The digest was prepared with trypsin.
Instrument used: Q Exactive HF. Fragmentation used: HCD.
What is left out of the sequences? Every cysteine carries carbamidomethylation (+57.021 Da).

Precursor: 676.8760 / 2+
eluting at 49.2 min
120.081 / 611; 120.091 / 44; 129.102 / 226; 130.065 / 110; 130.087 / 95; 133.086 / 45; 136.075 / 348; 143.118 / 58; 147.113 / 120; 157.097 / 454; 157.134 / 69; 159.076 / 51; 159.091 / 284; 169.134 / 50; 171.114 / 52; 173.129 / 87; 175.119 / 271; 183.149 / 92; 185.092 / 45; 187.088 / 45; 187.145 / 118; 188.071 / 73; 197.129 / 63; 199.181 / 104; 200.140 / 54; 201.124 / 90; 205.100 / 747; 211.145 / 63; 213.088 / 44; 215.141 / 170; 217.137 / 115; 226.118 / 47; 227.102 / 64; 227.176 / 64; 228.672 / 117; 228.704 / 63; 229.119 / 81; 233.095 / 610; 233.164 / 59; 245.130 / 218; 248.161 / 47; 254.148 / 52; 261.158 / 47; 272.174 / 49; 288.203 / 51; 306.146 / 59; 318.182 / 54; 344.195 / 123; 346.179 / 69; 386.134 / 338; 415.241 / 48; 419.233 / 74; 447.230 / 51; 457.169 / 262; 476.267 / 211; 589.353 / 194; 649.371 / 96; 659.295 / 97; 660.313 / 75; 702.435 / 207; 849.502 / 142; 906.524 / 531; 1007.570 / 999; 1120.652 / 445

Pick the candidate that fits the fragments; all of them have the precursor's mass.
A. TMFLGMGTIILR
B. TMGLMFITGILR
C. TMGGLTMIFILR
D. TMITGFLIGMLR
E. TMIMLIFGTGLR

It is D, TMITGFLIGMLR. Matched b and y fragment ions: 4 for A, 4 for B, 4 for C, 12 for D and 6 for E.

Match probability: 99%
Peak labels:
Imm-F: 120.081
int IG-CO: 143.118
int TG: 159.076
int IG: 171.114
y1: 175.119
int IT-CO: 187.145
int IT-H2O: 197.129
int LI-CO: 199.181
a2: 205.100
int IT: 215.141
int MI-CO: 217.137
int LI: 227.176
b2: 233.095
int FL-CO: 233.164
int MI: 245.130
int FL: 261.158
y2: 288.203
int TGF: 306.146
a3: 318.182
b3: 346.179
a4: 419.233
b4: 447.230
y4: 476.267
y5: 589.353
y6: 702.435
y7: 849.502
y8: 906.524
y9: 1007.570
y10: 1120.652